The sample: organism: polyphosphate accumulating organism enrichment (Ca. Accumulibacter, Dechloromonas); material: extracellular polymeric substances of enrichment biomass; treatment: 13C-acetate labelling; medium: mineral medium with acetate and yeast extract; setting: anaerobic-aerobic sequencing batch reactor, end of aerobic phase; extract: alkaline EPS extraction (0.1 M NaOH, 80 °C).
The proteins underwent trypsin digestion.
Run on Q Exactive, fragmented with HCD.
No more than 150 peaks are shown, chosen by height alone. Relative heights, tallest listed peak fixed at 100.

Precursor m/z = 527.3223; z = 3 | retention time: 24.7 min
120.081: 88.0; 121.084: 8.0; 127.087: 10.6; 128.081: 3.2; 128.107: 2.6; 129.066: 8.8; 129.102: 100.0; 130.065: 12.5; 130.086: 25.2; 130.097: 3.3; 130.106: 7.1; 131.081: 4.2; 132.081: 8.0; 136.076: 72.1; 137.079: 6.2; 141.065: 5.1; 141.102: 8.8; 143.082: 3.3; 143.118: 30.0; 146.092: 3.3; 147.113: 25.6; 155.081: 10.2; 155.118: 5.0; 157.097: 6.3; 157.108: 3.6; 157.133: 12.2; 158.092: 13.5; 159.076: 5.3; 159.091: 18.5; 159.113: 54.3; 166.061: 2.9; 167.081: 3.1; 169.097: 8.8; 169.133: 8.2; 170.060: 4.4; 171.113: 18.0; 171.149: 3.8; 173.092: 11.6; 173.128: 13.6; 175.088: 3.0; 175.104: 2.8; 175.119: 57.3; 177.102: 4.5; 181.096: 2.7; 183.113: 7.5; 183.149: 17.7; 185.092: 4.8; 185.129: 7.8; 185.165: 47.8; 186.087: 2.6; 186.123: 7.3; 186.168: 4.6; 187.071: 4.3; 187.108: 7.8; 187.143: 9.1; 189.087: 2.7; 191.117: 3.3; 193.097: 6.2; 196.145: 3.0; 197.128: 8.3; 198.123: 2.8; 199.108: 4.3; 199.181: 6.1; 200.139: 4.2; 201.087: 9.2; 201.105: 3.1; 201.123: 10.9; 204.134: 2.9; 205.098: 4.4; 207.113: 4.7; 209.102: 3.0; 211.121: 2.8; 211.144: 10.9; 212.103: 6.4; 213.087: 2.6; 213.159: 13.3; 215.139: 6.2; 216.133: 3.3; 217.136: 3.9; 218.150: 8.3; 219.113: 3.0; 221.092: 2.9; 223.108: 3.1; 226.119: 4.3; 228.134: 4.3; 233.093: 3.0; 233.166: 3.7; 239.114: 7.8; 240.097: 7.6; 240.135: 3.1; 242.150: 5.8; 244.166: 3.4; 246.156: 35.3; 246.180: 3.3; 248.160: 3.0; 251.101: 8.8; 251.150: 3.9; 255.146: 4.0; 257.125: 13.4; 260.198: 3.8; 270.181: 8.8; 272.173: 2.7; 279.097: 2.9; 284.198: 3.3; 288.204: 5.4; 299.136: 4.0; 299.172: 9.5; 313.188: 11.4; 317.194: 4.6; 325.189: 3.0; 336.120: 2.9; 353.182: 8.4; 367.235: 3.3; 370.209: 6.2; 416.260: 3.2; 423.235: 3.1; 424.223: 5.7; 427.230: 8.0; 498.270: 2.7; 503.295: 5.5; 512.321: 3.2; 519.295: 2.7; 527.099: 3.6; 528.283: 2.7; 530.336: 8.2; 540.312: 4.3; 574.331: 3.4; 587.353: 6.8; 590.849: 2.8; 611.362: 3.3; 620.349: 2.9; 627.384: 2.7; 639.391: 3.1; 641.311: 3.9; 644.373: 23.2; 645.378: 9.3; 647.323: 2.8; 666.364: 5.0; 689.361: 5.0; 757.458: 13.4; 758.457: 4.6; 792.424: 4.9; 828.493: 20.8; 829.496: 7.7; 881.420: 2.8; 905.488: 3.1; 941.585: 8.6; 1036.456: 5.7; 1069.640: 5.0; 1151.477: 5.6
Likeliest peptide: VLGIQQIAIGGPSKAK - 0.99
Theoretical neutral mass: 1578.9457 Da; Share of listed intensity explained: 26%; Cleavages seen: 11 of 15
Fragment matches:
129.102 y_1-H2O
130.086 y_1-NH3
147.113 y_1
185.165 a_2
186.168 a_2 iso1
200.139 y_2-H2O
201.123 y_2-NH3
213.159 b_2
218.150 y_2
270.181 b_3
512.321 y_5-H2O
530.336 y_5
587.353 y_6
639.391 b_6
644.373 y_7
645.378 y_7 iso1
757.458 y_8
758.457 y_8 iso1
828.493 y_9
829.496 y_9 iso1
941.585 y_10
1069.640 y_11